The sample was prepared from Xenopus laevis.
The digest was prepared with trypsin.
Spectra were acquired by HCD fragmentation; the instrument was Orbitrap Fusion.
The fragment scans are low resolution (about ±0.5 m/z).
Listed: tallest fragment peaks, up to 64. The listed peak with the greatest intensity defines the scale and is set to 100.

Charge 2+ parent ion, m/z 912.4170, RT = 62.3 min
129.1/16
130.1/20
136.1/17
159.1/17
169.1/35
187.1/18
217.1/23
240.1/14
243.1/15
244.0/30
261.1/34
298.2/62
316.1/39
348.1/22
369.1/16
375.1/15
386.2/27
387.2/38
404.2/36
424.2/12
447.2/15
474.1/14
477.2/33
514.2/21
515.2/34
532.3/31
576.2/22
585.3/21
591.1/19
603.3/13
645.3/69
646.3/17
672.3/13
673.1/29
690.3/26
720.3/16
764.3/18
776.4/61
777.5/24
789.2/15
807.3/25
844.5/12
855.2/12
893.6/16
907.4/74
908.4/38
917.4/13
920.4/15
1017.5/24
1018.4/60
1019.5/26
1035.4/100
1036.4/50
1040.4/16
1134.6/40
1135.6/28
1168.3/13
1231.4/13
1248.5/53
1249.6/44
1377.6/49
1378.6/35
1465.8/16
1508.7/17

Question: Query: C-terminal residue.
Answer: That is lysine (K).

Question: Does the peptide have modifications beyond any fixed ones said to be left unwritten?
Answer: Modifications to report: none.

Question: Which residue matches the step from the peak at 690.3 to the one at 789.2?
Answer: Gap: 98.9 | Match: valine (V) | Residue mass: 99.1

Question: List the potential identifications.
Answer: VSEMENVQMMLQQEK (prob. 99%)

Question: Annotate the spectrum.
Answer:
1035.4	y8
907.4	y7
645.3	y5
298.2	b3-H2O
776.4	y6
1018.4	y8-NH3
1248.5	y10
1036.4	y8 isotope
1377.6	y11
1249.6	y10 isotope
1134.6	y9
316.1	b3
908.4	y7 isotope
404.2	y3
169.1	b2-H2O
1378.6	y11 isotope
515.2	y4-NH3
532.3	y4
673.1	b6-NH3
1135.6	y9 isotope
386.2	y3-H2O
1019.5	y8-NH3 isotope
690.3	b6
1017.5	y8-H2O
777.5	y6 isotope
576.2	b5
514.2	y4-H2O
130.1	y1-NH3
187.1	b2
646.3	y5 isotope
1508.7	y12
159.1	a2
129.1	y1-H2O
447.2	b4
789.2	b7
672.3	b6-H2O
917.4	b8

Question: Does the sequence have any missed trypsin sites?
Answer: No missed sites.

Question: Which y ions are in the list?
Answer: y3, y4, y5, y6, y7, y8, y9, y10, y11 and y12.

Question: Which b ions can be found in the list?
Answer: b2, b3, b4, b5, b6, b7 and b8.

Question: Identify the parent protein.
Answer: Myosin-9 (myh9.L, O93522), residues 868 to 882; it is shared, with other genes numbering 2.